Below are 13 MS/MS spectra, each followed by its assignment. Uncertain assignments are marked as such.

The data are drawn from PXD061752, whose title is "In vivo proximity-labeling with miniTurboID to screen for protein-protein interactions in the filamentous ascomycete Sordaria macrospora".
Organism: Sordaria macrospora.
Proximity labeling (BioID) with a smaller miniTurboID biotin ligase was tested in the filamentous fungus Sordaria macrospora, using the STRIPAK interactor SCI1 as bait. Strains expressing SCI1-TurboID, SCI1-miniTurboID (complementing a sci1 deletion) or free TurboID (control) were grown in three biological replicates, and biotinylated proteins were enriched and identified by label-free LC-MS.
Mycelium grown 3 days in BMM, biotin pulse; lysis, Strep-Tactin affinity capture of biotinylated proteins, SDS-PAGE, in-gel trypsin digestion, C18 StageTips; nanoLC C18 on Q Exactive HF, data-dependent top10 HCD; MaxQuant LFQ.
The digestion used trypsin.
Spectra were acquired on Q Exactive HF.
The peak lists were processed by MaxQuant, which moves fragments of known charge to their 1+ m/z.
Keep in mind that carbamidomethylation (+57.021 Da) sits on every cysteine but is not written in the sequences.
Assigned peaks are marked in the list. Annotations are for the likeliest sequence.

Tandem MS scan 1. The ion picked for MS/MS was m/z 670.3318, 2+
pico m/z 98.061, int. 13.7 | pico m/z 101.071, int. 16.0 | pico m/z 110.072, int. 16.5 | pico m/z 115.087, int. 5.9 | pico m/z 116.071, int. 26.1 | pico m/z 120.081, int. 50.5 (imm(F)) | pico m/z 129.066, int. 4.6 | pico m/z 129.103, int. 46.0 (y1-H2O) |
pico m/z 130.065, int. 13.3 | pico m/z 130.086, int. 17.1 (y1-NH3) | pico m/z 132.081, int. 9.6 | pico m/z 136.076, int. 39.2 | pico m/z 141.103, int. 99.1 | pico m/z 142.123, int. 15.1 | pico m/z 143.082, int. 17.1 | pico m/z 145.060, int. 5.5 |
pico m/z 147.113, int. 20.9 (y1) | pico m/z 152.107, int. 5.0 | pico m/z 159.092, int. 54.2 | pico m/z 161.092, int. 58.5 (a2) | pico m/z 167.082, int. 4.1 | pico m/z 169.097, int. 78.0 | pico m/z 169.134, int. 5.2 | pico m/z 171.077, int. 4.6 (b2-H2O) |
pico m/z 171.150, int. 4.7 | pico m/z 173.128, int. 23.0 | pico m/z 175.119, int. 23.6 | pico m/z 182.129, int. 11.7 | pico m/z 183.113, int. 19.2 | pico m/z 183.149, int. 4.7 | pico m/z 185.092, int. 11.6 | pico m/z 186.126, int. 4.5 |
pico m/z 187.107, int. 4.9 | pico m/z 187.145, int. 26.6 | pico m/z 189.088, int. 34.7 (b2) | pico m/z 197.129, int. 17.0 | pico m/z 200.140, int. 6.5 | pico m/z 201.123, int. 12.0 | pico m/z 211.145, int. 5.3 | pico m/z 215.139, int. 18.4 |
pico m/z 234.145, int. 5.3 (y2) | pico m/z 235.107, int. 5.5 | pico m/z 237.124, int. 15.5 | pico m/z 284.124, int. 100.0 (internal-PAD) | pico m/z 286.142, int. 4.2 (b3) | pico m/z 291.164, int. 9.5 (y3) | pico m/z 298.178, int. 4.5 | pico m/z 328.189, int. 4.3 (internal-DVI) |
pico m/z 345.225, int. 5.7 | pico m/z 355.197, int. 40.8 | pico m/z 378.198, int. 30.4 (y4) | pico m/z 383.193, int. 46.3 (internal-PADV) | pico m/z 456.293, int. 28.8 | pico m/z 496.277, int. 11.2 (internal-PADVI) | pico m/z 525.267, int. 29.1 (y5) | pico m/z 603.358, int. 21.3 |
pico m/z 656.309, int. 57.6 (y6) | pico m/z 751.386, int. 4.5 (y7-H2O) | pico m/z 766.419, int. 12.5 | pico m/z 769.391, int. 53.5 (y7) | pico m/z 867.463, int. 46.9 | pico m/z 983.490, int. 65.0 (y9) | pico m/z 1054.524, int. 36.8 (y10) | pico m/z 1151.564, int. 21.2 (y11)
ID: TSPADVIMFSGSK
Chance of being right: 99%
Not ruled out: none found
Theoretical neutral mass: 1338.6490 Da
Residues the ladder does not order: T1-S2, D5-V6

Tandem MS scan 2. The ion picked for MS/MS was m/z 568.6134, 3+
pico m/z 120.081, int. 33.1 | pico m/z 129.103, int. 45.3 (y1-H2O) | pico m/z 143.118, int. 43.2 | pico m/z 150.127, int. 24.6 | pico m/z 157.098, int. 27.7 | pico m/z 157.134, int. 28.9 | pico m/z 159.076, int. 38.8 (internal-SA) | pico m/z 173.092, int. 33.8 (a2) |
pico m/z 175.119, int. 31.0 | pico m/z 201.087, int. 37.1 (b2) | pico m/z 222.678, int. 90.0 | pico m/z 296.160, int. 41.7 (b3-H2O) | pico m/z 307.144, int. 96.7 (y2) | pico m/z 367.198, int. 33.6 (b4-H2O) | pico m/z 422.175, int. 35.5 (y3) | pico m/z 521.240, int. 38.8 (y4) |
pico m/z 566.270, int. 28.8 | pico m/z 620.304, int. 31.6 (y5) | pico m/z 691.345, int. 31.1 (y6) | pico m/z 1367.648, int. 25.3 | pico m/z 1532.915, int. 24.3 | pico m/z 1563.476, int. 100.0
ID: EAIAAVEGGQSAVVDCK
Chance of being right: 90%
Not ruled out: none found
Theoretical neutral mass: 1702.8196 Da
Residues the ladder does not order: E1-A2, I3-S11, C16-K17

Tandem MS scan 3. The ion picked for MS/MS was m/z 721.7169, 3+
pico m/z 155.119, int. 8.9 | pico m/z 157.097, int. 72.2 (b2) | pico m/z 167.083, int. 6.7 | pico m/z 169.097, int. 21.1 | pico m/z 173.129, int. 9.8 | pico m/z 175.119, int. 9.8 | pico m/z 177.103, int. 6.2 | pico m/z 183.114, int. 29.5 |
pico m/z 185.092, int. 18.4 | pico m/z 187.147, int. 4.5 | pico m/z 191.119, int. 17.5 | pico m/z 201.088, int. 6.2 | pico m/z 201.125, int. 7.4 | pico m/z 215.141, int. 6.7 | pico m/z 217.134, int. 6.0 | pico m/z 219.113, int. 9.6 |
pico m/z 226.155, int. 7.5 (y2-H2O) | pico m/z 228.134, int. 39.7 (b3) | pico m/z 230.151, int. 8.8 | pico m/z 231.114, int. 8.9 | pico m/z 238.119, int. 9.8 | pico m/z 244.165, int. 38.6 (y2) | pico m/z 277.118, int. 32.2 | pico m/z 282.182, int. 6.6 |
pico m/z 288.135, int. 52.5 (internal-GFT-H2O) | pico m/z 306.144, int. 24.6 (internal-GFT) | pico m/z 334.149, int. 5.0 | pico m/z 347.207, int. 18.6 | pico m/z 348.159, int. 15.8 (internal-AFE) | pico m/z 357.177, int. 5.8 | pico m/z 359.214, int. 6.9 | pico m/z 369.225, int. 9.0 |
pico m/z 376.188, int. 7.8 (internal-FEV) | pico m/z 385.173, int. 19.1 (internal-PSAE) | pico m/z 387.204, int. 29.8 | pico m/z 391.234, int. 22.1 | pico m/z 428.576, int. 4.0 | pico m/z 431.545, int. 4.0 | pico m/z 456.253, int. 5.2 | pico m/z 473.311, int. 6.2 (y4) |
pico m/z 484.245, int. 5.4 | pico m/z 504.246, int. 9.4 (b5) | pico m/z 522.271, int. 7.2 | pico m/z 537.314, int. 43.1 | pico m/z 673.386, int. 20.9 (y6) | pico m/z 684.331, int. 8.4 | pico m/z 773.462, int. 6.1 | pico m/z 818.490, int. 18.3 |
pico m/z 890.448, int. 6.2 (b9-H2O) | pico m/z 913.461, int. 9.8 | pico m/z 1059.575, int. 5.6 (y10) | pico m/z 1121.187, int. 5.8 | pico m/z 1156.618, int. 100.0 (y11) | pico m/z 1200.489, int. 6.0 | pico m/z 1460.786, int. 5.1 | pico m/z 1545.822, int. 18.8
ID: VGAFEVGFTVPSAEVAETKPK
Chance of being right: 90%
Not ruled out: none found
Theoretical neutral mass: 2162.1259 Da
Residues the ladder does not order: V1-G2, F4-E5, V6-V10, S12-V15, A16-E17, T18-K19, P20-K21

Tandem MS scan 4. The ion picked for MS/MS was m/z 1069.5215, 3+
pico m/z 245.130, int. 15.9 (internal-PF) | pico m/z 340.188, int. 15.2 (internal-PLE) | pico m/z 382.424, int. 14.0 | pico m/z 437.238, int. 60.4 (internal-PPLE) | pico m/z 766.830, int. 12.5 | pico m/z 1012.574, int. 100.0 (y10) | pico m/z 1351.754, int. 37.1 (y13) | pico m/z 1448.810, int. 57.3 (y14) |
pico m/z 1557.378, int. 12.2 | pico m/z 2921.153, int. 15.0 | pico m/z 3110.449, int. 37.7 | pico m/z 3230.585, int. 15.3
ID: TPLFEGYQNDSPFMMPPLEPATVAEAVVR
Chance of being right: 60%
Not ruled out: another sequence or form - 40%

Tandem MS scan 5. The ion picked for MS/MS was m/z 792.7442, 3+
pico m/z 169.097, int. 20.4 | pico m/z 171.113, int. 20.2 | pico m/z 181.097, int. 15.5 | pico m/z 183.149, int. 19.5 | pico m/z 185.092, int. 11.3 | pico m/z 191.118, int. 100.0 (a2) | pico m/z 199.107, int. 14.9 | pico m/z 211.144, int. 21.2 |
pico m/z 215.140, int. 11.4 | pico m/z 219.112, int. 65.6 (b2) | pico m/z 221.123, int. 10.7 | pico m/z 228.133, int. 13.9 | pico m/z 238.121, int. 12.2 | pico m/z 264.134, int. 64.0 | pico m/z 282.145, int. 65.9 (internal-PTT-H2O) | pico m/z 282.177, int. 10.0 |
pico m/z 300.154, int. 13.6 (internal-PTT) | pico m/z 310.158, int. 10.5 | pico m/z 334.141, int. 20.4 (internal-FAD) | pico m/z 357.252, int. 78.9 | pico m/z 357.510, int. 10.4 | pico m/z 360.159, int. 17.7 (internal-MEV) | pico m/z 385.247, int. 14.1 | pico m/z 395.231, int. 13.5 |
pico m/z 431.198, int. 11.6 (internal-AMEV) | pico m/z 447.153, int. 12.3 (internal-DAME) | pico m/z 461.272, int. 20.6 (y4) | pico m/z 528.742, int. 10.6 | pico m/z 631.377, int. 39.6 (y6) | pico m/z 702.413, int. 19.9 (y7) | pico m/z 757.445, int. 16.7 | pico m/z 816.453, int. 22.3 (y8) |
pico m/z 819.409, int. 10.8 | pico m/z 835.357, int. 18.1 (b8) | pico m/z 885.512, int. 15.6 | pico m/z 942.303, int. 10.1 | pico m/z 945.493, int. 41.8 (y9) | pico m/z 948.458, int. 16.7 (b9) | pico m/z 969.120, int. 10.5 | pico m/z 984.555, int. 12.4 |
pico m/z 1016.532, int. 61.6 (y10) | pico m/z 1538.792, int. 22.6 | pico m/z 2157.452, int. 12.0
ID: AFADAMEVIPTTLAENAGLNSIK
Chance of being right: 90%
Not ruled out: none found
Theoretical neutral mass: 2375.2043 Da
Residues the ladder does not order: A1-F2, A3-V8, P10-L13, G18-L19, N20-K23

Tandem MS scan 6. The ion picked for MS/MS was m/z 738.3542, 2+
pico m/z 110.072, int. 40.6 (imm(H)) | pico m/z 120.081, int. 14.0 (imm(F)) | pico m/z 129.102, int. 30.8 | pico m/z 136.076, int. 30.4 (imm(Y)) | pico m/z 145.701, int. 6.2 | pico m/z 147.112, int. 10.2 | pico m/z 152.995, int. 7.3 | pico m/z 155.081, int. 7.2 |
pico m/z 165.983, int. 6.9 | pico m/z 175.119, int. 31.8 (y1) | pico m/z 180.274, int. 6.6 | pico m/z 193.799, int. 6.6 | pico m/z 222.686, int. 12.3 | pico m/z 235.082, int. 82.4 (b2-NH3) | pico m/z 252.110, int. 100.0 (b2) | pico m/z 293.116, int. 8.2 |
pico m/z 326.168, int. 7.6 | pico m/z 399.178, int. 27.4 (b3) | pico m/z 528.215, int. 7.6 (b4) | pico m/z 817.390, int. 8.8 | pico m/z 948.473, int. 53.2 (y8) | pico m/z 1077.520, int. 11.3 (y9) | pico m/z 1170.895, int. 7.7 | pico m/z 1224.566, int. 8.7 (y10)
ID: NHFEPEIAAYER
Chance of being right: 90%
Not ruled out: none found
Theoretical neutral mass: 1474.6841 Da
Residues the ladder does not order: N1-H2, P5-E11

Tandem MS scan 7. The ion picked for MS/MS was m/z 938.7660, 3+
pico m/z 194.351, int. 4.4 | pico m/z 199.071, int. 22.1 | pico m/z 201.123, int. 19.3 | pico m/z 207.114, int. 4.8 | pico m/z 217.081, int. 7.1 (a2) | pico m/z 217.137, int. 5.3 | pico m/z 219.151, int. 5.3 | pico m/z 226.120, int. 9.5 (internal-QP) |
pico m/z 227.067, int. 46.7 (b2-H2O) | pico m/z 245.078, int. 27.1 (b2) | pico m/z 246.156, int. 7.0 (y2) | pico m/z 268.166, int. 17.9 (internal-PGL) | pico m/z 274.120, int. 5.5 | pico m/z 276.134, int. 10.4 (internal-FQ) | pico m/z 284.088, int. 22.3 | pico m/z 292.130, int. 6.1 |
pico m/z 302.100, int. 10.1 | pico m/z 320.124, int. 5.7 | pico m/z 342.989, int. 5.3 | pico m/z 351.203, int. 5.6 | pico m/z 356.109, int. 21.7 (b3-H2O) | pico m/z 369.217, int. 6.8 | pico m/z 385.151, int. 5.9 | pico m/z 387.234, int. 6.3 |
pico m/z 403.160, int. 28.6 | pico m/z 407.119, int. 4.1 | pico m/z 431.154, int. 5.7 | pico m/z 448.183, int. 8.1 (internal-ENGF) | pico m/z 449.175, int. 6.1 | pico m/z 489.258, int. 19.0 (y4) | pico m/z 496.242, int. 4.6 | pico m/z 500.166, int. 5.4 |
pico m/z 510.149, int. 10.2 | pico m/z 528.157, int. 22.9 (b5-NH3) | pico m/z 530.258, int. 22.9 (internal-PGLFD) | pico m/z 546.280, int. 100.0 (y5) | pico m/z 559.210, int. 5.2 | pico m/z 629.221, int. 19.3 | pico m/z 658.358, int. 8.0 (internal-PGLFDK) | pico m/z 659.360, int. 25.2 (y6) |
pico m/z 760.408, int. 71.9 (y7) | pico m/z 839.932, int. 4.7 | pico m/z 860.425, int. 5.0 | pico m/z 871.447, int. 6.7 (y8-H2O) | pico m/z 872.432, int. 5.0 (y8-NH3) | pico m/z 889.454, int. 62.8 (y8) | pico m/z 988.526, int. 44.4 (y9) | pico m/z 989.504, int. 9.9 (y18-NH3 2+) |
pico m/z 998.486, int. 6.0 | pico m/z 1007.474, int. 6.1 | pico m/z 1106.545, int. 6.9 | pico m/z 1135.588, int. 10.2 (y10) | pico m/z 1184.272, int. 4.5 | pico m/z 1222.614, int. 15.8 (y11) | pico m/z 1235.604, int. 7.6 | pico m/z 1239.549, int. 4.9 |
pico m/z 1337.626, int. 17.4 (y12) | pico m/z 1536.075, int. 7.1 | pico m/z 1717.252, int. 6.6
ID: EDENGFQPGLFDKDSFVETLGGWAR
Chance of being right: 90%
Not ruled out: none found
Theoretical neutral mass: 2813.2933 Da
Residues the ladder does not order: E1-D2, E3-K13, G22-W23, A24-R25

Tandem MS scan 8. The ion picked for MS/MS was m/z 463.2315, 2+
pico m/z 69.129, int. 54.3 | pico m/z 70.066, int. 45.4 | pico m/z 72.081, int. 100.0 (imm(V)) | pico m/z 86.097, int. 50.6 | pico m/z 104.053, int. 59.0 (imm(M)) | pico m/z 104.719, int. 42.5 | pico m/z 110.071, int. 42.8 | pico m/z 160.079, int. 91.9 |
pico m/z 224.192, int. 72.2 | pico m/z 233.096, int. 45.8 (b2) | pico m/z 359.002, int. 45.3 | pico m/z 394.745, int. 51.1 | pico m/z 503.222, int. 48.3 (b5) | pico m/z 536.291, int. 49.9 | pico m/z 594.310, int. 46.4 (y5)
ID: MTVGNTFR
Chance of being right: 90%
Not ruled out: none found
Theoretical neutral mass: 924.4487 Da
Residues the ladder does not order: M1-T2, G4-N5, T6-R8

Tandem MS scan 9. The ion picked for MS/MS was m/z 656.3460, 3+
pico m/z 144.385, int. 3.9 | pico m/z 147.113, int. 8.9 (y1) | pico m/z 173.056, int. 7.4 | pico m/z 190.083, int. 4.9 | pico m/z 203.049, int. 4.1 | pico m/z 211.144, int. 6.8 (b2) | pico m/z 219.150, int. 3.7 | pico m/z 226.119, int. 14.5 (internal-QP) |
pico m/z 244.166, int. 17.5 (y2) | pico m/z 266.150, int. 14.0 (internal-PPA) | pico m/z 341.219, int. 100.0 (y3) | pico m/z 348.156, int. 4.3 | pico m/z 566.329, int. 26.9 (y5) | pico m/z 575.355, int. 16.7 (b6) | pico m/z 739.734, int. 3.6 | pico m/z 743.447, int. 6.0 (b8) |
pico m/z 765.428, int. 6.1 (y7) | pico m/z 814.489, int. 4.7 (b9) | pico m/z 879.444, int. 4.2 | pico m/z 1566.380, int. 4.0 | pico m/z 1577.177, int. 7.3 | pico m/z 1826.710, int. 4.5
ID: LPVPPAPAAEGSDAQPQPPK
Chance of being right: 90%
Not ruled out: none found
Theoretical neutral mass: 1966.0160 Da
Residues the ladder does not order: L1-P2, V3-A6, P7-A8, E10-D13, A14-Q15, P16-Q17

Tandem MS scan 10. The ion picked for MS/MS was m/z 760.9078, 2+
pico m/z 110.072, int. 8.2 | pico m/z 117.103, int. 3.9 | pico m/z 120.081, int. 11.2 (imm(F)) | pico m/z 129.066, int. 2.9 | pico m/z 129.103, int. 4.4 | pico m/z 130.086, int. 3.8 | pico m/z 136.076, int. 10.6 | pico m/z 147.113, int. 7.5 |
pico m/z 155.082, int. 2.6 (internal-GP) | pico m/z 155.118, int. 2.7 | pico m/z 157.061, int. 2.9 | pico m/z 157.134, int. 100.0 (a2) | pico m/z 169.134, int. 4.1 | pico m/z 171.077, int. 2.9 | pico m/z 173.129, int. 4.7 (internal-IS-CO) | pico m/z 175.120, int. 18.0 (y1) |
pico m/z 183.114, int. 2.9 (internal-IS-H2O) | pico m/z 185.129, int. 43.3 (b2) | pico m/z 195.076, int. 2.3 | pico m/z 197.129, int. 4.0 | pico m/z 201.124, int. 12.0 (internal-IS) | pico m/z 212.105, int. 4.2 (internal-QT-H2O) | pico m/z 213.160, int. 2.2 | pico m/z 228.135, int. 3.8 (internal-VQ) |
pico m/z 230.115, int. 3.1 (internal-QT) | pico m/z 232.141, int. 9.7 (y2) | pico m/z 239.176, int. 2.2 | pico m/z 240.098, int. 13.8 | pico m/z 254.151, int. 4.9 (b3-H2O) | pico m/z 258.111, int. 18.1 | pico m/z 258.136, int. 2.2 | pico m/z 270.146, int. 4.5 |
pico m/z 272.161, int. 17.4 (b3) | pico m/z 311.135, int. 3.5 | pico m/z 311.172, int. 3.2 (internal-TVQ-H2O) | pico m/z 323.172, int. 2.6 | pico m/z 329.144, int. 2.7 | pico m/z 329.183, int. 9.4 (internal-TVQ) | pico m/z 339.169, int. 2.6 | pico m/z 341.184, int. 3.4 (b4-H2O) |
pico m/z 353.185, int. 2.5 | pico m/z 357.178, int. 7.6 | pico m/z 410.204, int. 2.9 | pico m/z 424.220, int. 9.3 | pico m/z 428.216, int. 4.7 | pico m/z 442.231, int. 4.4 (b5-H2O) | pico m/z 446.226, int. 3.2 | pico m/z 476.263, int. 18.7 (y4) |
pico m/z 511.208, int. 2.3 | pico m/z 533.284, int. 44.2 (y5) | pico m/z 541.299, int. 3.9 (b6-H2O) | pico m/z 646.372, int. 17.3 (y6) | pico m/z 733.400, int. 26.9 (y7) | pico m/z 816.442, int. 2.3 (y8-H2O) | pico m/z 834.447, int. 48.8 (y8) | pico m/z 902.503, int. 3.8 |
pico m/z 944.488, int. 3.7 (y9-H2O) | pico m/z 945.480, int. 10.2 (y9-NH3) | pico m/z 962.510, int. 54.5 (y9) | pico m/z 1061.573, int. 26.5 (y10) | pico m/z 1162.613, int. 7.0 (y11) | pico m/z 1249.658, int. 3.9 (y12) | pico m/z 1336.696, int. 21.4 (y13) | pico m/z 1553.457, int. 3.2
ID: AISSTVQTSLGPFGR
Chance of being right: 99%
Not ruled out: none found
Theoretical neutral mass: 1519.7995 Da
Residues the ladder does not order: A1-I2, P12-F13

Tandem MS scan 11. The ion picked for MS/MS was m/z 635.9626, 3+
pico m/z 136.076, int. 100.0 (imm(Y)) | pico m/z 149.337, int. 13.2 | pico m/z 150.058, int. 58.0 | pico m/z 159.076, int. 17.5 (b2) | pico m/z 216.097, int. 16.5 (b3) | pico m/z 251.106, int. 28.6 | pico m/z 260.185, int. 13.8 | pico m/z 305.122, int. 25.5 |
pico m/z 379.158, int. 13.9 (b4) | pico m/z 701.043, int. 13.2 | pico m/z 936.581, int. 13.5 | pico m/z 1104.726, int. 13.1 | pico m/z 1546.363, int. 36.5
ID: ASGYTFTSYWMHWIR
Chance of being right: 60%
Not ruled out: another sequence or form - 40%

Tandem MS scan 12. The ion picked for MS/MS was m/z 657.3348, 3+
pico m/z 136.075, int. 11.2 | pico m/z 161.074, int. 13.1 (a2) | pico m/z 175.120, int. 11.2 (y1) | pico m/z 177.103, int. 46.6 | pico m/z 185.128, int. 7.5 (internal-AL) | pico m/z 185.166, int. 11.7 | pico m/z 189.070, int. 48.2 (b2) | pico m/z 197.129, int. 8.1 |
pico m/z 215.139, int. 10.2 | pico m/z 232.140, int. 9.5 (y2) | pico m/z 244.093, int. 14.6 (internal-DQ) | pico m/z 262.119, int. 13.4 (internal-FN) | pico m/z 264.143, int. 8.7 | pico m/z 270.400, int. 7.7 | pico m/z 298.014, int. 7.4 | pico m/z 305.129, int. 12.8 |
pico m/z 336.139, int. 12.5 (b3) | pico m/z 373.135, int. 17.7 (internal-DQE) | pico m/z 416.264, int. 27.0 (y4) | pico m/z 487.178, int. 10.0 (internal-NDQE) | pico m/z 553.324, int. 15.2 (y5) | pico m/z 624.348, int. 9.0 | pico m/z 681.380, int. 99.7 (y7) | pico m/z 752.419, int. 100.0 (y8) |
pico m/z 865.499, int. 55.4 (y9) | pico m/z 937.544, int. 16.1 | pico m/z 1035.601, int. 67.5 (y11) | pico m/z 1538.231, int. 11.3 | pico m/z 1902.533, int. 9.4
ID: MGFNDQEIVALAGAHALGR
Chance of being right: 99%
Not ruled out: none found
Theoretical neutral mass: 1968.9840 Da
Residues the ladder does not order: M1-G2, N4-I8, V9-A10, G13-A14, A16-L17

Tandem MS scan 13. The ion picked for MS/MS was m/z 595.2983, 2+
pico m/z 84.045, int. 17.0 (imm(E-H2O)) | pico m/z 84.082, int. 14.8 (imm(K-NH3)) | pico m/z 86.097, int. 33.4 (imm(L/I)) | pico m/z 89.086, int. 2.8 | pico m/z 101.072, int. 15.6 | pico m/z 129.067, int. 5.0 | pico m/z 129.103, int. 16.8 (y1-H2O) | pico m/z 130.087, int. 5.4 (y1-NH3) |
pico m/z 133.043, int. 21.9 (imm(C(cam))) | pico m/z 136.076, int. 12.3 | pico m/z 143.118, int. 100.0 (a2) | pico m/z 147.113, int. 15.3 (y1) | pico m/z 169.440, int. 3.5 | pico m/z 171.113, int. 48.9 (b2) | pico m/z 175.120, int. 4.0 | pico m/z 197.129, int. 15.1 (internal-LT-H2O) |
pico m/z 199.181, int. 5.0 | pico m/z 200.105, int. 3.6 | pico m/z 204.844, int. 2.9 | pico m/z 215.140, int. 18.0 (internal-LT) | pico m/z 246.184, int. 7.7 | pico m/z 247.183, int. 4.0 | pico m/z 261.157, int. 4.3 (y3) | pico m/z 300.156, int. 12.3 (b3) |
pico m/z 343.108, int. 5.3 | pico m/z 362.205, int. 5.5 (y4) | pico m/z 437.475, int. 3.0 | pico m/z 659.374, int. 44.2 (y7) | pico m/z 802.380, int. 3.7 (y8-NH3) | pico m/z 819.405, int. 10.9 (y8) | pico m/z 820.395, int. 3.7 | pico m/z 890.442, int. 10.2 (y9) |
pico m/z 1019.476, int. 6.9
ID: AVEACPSLTGGK
Chance of being right: 99%
Not ruled out: none found
Theoretical neutral mass: 1188.5809 Da
Residues the ladder does not order: A1-V2, P6-L8